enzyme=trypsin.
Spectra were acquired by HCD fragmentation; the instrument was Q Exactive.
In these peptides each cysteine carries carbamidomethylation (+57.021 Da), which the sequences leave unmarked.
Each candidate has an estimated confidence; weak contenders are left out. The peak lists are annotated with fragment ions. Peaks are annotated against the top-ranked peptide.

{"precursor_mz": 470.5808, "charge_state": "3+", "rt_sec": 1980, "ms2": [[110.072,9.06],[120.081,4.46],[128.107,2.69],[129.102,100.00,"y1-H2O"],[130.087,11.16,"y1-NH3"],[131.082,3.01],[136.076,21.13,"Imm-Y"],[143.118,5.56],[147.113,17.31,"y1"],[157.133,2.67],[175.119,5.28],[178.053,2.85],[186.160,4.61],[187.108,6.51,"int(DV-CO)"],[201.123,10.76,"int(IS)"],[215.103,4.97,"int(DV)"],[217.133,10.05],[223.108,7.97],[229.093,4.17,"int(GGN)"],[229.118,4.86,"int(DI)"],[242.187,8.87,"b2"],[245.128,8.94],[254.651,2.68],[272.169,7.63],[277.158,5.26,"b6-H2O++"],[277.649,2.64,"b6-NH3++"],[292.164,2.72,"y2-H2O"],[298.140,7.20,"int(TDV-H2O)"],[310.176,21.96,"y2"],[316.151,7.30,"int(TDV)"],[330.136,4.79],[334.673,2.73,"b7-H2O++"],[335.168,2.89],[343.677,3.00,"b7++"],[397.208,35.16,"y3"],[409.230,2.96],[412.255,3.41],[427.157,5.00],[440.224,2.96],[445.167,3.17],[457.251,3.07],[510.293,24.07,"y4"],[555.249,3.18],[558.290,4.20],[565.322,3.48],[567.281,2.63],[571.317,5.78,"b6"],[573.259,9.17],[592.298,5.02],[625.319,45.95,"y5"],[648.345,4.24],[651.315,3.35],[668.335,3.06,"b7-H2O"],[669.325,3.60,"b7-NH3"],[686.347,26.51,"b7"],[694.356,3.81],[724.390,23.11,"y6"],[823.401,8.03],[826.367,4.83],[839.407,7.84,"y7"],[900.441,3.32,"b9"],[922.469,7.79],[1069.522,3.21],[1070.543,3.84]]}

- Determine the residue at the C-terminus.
  Lysine, K.

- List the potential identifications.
  LKGGNTDVDISYK
Match confidence: 99%
Probable co-eluting peptide: LKPFVEEGVHPR (3+, m/z 469.93): 175.119 y1, 272.169 y2, 409.230 y3, 565.322 y5, 823.401 y7, 922.469 y8